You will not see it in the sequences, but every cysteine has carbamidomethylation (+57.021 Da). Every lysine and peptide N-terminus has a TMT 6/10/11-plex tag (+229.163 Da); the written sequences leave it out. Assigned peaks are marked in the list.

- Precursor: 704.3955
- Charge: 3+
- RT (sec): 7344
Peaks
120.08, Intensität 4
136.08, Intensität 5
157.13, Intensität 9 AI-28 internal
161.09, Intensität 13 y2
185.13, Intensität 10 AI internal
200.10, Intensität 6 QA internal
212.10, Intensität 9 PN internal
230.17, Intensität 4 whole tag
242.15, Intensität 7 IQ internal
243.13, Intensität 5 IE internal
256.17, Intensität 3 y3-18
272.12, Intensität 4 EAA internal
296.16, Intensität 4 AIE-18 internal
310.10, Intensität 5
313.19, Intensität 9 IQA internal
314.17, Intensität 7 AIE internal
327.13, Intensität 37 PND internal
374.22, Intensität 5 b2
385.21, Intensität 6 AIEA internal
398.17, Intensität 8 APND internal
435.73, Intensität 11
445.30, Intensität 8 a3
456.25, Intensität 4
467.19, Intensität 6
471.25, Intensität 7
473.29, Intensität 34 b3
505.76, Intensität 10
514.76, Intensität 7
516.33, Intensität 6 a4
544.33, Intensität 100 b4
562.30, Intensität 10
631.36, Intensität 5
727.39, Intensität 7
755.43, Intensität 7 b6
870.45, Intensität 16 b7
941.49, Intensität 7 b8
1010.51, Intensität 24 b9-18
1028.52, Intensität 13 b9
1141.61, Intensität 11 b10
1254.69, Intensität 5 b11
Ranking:
  SGVAPNDASLIQAIEAALAA (confident, 99%)
Modifications: only the fixed ones
Monoisotopic mass: 2110.1473 Da
Bonds covered: 10 of 19
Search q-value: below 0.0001
Order not fixed by the main ion series: S1-G2, P5-N6, Q12-L18

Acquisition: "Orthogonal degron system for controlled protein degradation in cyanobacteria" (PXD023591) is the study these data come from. Organism of origin: Synechococcus elongatus PCC 7942 = FACHB-805. Sample details: strain: PCC 7942; method: TMT labelling, nanoLC-MS/MS Q Exactive HF-X, HCD DDA; mixed conditions: uninduced, 2 h induced, 4 h induced degron system (3 replicates each). Protein digestion was performed with trypsin.